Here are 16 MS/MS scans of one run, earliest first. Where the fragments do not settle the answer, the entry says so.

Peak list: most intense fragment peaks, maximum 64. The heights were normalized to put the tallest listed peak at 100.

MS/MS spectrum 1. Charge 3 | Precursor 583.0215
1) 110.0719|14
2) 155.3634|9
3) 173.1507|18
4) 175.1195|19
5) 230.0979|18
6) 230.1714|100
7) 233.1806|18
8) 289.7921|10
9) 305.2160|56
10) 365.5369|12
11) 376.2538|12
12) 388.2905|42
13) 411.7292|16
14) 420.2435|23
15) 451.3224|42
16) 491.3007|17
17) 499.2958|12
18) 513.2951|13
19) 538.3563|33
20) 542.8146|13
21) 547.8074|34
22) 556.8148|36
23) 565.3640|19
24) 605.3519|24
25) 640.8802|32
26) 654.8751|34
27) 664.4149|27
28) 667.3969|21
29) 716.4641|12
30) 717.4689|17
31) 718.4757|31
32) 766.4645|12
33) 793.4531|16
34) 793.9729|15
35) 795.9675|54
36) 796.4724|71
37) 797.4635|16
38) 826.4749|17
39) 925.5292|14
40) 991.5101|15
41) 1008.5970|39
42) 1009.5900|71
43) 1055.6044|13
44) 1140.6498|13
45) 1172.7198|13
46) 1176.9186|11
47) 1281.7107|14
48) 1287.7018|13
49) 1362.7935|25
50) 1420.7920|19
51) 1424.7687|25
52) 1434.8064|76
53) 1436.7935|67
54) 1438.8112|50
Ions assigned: 305.2160 [tag ion], 420.2435 [b1], 451.3224 [y1], 491.3007 [b3 2+], 538.3563 [y2], 605.3519 [b5 2+], 664.4149 [y6 2+], 667.3969 [y3], 766.4645 [y4]
Best candidate: [TMTpro]-DK[TMTpro]EVESK[TMTpro]
Confidence: 0.90

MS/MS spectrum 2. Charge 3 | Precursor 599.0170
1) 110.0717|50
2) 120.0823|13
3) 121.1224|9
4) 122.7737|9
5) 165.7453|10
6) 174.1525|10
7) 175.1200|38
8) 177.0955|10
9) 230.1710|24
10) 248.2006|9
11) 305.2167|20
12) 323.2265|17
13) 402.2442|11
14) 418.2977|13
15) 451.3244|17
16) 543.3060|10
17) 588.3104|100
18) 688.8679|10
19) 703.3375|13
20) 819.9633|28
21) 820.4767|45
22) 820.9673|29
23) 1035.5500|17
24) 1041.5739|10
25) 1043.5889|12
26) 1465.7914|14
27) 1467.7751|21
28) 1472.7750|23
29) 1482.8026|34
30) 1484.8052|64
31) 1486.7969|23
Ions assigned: 175.1200 [y1], 305.2167 [tag ion], 402.2442 [y3], 418.2977 [b1], 588.3104 [y5], 703.3375 [y6]
Best candidate: [TMTpro]-LK[TMTpro]NQDGEINR
Confidence: 0.99

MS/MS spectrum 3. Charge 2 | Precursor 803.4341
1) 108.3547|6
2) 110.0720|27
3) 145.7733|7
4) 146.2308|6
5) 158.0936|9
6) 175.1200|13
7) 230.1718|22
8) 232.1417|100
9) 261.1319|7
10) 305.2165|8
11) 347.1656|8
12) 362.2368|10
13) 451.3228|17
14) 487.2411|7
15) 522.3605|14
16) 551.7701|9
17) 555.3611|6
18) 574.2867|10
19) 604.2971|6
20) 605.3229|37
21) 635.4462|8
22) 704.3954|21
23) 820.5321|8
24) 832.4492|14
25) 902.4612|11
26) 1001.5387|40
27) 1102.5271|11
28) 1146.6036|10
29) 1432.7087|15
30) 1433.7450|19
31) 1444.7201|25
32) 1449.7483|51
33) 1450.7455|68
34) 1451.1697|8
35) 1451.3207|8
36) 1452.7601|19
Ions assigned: 158.0936 [y1-NH3], 175.1200 [y1], 232.1417 [y2], 305.2165 [tag ion], 347.1656 [y3], 362.2368 [b1], 574.2867 [y5], 605.3229 [b3], 704.3954 [b4], 832.4492 [b5], 902.4612 [y8], 1001.5387 [y9], 1146.6036 [b8]
Best candidate: [TMTpro]-GQDVQTVNIDGR
Confidence: 0.99

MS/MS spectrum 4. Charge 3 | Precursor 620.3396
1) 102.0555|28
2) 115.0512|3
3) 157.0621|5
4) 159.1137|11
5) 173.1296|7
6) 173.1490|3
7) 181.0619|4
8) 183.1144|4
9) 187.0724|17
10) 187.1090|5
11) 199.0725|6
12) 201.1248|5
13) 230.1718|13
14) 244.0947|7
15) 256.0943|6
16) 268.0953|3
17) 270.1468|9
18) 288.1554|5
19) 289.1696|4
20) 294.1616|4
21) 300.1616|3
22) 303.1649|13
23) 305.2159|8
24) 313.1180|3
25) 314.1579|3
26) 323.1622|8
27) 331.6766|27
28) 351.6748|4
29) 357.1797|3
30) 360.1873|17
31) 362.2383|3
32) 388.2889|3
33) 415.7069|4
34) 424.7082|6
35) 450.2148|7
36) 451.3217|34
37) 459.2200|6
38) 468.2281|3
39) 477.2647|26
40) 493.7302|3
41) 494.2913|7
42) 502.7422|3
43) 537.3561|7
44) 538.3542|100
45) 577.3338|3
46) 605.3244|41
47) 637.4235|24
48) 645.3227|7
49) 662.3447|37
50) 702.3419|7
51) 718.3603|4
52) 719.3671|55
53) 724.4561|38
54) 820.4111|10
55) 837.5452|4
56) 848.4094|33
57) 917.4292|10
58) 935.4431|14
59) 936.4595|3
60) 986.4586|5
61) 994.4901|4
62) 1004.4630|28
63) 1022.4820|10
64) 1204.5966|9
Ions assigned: 102.0555 [E immonium], 115.0512 [int(GG)], 159.1137 [int(SV-CO)], 173.1296 [int(SL-CO)], 183.1144 [int(SL-H2O)], 187.0724 [int(GE)], 187.1090 [int(SV)], 201.1248 [int(SL)], 244.0947 [int(DQ)], 270.1468 [int(SSL-H2O)], 288.1554 [int(SSL)], 305.2159 [tag ion], 362.2383 [b1], 451.3217 [y1], 477.2647 [b2], 538.3542 [y2], 577.3338 [a3], 605.3244 [b3], 637.4235 [y3], 645.3227 [b4-NH3], 662.3447 [b4], 702.3419 [b5-NH3], 719.3671 [b5], 724.4561 [y4], 820.4111 [a6], 837.5452 [y5], 848.4094 [b6], 917.4292 [b7-H2O], 935.4431 [b7], 1004.4630 [b8-H2O], 1022.4820 [b8]
Best candidate: [TMTpro]-GDQGGESSLSVSK[TMTpro]
Confidence: 0.99

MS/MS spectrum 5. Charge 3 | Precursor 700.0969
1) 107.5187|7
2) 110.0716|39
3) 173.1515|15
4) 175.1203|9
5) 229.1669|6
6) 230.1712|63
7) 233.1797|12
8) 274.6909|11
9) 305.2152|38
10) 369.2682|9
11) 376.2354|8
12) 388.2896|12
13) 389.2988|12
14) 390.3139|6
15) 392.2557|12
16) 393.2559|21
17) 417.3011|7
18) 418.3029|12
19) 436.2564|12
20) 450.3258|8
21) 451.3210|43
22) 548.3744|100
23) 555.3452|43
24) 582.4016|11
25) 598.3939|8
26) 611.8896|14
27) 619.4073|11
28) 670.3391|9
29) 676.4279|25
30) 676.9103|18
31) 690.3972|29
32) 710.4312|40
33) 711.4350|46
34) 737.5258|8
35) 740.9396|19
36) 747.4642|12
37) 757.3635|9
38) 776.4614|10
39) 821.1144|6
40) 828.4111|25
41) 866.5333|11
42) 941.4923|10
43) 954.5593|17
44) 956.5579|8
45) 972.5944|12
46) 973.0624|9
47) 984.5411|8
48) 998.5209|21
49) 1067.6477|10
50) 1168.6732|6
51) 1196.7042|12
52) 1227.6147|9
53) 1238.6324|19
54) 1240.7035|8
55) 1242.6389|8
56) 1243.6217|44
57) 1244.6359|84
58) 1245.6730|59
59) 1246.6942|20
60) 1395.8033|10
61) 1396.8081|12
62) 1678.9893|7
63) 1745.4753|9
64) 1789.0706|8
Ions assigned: 274.6909 [y2 2+], 305.2152 [tag ion], 369.2682 [b1 2+], 451.3210 [y1], 548.3744 [y2], 555.3452 [b5 2+], 611.8896 [b6 2+], 619.4073 [y3], 676.4279 [y4], 737.5258 [b1], 747.4642 [y5]
Best candidate: [TMTpro]-K[TMTpro]LSGDLEAGAPK[TMTpro]
Confidence: 0.99

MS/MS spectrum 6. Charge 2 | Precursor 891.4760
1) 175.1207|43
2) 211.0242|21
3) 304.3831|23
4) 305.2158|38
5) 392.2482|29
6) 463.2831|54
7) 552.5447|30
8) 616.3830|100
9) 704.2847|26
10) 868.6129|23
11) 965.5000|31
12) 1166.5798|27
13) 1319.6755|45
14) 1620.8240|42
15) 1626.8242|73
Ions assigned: 175.1207 [y1], 305.2158 [tag ion], 392.2482 [b1], 463.2831 [b2], 616.3830 [y5], 965.5000 [y8], 1166.5798 [b8], 1319.6755 [y11]
Best candidate: [TMTpro]-SAPQEAYDVTLQR
Confidence: 0.90

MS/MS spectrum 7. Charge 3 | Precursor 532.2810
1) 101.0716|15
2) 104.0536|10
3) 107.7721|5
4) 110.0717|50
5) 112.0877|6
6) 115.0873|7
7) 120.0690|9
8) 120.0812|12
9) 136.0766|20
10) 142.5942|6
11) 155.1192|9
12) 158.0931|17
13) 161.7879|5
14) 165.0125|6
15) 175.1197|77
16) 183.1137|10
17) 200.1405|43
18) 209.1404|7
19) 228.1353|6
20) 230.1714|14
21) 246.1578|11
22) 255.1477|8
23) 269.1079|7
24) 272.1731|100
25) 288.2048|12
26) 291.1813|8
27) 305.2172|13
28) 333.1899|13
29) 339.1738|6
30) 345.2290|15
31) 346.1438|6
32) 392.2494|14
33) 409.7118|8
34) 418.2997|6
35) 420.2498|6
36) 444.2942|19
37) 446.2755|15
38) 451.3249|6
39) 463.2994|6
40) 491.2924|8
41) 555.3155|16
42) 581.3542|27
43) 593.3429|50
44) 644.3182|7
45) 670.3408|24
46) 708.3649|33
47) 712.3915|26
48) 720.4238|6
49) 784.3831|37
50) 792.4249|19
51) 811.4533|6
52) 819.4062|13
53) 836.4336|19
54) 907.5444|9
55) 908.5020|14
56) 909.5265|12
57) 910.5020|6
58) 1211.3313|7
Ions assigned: 104.0536 [M immonium], 110.0717 [H immonium], 112.0877 [R-NH3 immonium], 136.0766 [Y immonium], 158.0931 [y1-NH3], 175.1197 [y1], 288.2048 [y2], 291.1813 [y5 2+], 305.2172 [tag ion], 345.2290 [y3], 392.2494 [b1], 444.2942 [y4], 555.3155 [b2], 581.3542 [y5], 670.3408 [b3], 712.3915 [y6], 784.3831 [b4]
Best candidate: [TMTpro]-SYDNVMHVGLR
Confidence: 0.90

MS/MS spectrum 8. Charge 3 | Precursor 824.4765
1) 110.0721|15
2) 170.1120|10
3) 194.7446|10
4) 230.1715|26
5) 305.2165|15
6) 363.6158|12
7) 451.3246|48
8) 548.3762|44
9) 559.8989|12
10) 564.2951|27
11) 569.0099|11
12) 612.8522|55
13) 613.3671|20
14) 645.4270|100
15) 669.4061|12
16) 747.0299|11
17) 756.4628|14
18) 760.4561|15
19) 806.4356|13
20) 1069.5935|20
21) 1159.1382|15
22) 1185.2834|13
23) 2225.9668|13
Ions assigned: 305.2165 [tag ion], 451.3246 [y1], 548.3762 [y2], 564.2951 [b3], 612.8522 [b6 2+], 645.4270 [y3], 669.4061 [b7 2+], 756.4628 [y4-H2O], 760.4561 [b9-H2O 2+]
Best candidate: [TMTpro]-GSDIK[TMTpro]DLTVC[Carbamidomethyl]EPPK[TMTpro]
Confidence: 0.60
Other candidates: [TMTpro]-GSDIK[TMTpro]DITVC[Carbamidomethyl]EPPK[TMTpro] [0.30]

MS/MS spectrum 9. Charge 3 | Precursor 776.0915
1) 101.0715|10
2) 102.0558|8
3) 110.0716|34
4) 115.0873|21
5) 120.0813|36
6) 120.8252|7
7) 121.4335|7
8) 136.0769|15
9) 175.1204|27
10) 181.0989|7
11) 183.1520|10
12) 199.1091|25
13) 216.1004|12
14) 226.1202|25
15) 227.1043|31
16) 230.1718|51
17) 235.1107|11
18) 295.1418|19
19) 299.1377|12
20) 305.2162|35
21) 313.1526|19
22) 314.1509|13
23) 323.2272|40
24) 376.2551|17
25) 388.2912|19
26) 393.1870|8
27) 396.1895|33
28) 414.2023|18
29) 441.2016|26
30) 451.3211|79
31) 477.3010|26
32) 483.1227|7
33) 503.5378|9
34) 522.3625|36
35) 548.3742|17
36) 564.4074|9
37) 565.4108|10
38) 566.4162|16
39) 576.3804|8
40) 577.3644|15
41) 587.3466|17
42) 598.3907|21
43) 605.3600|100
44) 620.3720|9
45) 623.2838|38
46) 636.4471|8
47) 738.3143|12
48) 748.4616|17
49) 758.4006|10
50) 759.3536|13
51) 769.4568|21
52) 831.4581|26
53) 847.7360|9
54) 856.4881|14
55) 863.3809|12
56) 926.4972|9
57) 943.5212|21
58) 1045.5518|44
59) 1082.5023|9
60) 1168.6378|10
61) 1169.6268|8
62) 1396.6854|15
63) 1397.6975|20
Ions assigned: 101.0715 [Q immonium], 102.0558 [E immonium], 120.0813 [F immonium], 295.1418 [int(PQS-H2O)], 305.2162 [tag ion], 313.1526 [int(PQS)], 376.2551 [b1], 441.2016 [int(PEVD)], 451.3211 [y1], 477.3010 [b2], 577.3644 [a3], 587.3466 [b3-H2O], 598.3907 [y2], 605.3600 [b3], 769.4568 [y4], 831.4581 [b5], 856.4881 [y5], 926.4972 [y6-NH3], 943.5212 [y6], 1045.5518 [b7], 1168.6378 [y8]
Best candidate: [TMTpro]-ATQPEVDLPQSSGNFK[TMTpro]
Confidence: 0.99

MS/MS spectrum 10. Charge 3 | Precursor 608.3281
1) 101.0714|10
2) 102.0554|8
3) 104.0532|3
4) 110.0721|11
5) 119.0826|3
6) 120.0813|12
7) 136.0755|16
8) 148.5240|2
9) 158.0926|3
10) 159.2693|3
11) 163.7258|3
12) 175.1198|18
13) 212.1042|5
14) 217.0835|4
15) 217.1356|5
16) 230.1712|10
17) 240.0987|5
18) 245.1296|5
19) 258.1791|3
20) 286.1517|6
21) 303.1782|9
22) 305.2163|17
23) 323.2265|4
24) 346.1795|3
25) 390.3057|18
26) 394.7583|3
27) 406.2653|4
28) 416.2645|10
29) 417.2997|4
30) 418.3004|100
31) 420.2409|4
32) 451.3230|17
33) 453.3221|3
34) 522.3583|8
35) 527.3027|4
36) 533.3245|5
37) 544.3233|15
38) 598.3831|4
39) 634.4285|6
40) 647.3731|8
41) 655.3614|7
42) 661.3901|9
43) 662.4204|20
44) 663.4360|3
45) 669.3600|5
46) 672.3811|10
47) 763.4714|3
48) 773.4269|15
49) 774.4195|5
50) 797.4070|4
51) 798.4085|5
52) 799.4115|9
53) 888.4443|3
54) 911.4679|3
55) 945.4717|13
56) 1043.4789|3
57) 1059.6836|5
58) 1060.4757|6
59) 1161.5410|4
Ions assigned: 101.0714 [Q immonium], 120.0813 [F immonium], 158.0926 [y1-NH3], 175.1198 [y1], 217.0835 [int(TD)], 217.1356 [int(PF-CO)], 245.1296 [int(PF)], 286.1517 [y2-NH3], 303.1782 [y2], 305.2163 [tag ion], 346.1795 [int(PFT)], 390.3057 [a1], 416.2645 [y3], 418.3004 [b1], 527.3027 [y4-NH3], 544.3233 [y4], 634.4285 [a3], 655.3614 [y5-NH3], 662.4204 [b3], 672.3811 [y5], 763.4714 [b4], 773.4269 [y6], 888.4443 [y7], 945.4717 [y8], 1043.4789 [y9-NH3], 1161.5410 [y10]
Best candidate: [TMTpro]-LPFTDGDTQQLQR
Confidence: 0.99

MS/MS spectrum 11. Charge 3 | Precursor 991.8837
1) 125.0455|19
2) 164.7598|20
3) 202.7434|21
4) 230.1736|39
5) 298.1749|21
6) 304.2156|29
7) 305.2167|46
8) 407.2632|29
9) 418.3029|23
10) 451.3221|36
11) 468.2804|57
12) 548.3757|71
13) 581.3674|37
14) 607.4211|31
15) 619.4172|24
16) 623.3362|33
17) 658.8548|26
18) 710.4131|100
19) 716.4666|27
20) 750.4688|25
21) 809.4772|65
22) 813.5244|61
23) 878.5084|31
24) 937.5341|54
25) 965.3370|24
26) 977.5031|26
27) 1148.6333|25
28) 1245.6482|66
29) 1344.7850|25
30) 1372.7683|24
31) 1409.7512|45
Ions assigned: 305.2167 [tag ion], 451.3221 [y1], 468.2804 [b1], 581.3674 [b2], 710.4131 [b3], 750.4688 [y7 2+], 809.4772 [b4], 937.5341 [b5]
Best candidate: [TMTpro]-YLEVQYDC[Carbamidomethyl]VPYK[TMTpro]VEQK[TMTpro]
Confidence: 0.90

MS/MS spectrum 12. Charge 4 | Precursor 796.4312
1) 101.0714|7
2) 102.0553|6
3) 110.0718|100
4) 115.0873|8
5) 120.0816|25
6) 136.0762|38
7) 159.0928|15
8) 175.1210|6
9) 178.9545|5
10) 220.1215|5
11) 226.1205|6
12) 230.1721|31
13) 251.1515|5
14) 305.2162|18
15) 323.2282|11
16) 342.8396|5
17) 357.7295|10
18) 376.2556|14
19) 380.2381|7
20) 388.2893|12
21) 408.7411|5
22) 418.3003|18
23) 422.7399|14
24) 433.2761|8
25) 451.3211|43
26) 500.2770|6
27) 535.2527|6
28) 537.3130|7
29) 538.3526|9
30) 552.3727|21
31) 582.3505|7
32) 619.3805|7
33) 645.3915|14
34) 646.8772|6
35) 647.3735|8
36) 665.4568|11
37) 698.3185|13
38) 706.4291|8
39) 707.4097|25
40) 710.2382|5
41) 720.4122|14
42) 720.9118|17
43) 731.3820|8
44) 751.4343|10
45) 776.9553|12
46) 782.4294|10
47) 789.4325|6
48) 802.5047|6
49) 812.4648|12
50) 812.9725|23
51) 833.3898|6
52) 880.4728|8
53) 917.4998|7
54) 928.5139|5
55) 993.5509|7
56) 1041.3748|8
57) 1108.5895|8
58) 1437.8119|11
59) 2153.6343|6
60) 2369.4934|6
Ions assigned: 101.0714 [Q immonium], 102.0553 [E immonium], 110.0718 [H immonium], 120.0816 [F immonium], 159.0928 [W immonium], 305.2162 [tag ion], 376.2556 [b1], 451.3211 [y1], 582.3505 [b5 2+], 646.8772 [b6 2+], 647.3735 [b6 2+ iso1], 720.4122 [b7 2+], 720.9118 [b7 2+ iso1], 751.4343 [y4], 776.9553 [b8 2+], 812.4648 [b9 2+], 812.9725 [b9 2+ iso1], 880.4728 [y5], 917.4998 [int(PEK[TMTpro]EE)], 993.5509 [y6], 1108.5895 [y7]
Best candidate: [TMTpro]-APEK[TMTpro]EEFLAWQHDLEANDK[TMTpro]
Confidence: 0.99

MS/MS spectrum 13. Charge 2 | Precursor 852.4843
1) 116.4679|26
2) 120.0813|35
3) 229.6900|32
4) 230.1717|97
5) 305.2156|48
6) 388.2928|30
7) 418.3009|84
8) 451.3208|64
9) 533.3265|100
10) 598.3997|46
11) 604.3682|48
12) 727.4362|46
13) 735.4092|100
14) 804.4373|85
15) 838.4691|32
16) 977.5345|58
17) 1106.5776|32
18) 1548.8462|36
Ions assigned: 120.0813 [F immonium], 305.2156 [tag ion], 418.3009 [b1], 451.3208 [y1], 533.3265 [b2], 598.3997 [y2], 604.3682 [b3], 727.4362 [y3], 735.4092 [b4], 838.4691 [y4-H2O], 977.5345 [b6], 1106.5776 [b7]
Best candidate: [TMTpro]-LDAMLEEFK[TMTpro]
Confidence: 0.99

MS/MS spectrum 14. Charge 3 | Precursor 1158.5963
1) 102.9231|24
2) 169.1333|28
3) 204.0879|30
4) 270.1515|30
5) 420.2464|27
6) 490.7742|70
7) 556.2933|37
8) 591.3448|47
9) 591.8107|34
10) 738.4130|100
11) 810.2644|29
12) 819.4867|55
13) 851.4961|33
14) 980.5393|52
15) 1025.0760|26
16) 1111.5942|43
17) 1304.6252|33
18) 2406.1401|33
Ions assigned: 591.3448 [b3], 738.4130 [b4], 819.4867 [y7], 851.4961 [b5], 980.5393 [b6]
Best candidate: [TMTpro]-SQAFLEMASEEAAVTMINYYTPVTPHLR
Confidence: 0.60

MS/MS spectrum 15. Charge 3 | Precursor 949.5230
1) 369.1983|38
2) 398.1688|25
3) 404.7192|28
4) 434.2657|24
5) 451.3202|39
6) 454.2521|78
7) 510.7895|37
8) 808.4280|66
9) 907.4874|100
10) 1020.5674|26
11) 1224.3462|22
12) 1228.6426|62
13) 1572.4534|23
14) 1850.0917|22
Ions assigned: 808.4280 [b5], 907.4874 [b6], 1020.5674 [b7], 1228.6426 [y11]
Best candidate: [TMTpro]-M[Oxidation]GVEAVIALLEATPETPAC[Carbamidomethyl]VVSLR
Confidence: 0.60

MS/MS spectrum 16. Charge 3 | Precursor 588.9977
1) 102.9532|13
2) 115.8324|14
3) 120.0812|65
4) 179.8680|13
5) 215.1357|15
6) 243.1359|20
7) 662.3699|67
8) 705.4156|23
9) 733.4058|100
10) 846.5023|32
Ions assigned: 120.0812 [F immonium], 243.1359 [y2-NH3], 662.3699 [b3], 733.4058 [b4], 846.5023 [b5]
Best candidate: [TMTpro]-VEEAIFGAGVLDQL
Confidence: 0.60

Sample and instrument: This sample is of Mus musculus origin. Sample conditions: material: medial prefrontal cortex. For digestion, trypsin was used. Tandem mass spectra were obtained on Orbitrap Fusion Lumos.